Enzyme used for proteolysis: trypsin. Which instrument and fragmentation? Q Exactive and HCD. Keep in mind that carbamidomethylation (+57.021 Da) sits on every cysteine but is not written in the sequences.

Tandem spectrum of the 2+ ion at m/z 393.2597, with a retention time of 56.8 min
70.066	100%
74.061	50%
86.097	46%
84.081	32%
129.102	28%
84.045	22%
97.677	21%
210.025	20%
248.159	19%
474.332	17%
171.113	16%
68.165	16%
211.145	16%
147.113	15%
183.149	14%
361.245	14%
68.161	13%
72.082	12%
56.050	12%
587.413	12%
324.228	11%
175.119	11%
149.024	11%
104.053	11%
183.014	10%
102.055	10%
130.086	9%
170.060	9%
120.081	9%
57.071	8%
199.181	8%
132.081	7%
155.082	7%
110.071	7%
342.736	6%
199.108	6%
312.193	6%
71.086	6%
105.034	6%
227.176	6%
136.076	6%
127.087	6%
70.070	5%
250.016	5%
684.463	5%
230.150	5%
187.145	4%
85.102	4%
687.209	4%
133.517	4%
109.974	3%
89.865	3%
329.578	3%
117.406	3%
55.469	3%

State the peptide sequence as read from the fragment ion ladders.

At charge 2+, a precursor m/z of 393.2597 gives a neutral mass of 784.505 Da.

y fragments, read from the C-terminus, starting with one water and one proton (19.018):
y1 147.113: +128.095 = K
y2 248.159: +101.046 = T
y3 361.245: +113.086 = L/I
y4 474.332: +113.087 = L/I
y5 587.413: +113.081 = L/I
y6 684.463: +97.050 = P
Between the last y ion and the whole peptide (MH+): 101.05 = T

b series | from N-terminus | start H+ (1.007):
b2 199.108: +198.101 = a gap that may be P + T (this step gives no order)
b3 312.193: +113.085 = L/I

The peptide comes out as TPLIITK, calculated mass 784.506 Da. These steps cannot tell L from I.

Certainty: 99%
Fragment matches: [(70.07, "immonium P"), (74.06, "a1"), (86.10, "immonium L/I"), (84.08, "immonium K-NH3"), (129.10, "y1-H2O"), (248.16, "y2"), (474.33, "y4"), (171.11, "a2"), (211.15, "int. PL"), (147.11, "y1"), (183.15, "int. PL-CO"), (361.25, "y3"), (587.41, "y5"), (324.23, "int. PLI"), (130.09, "y1-NH3"), (199.18, "int. LI-CO"), (342.74, "y6²⁺"), (199.11, "b2"), (312.19, "b3"), (227.18, "int. LI"), (684.46, "y6"), (230.15, "y2-H2O")]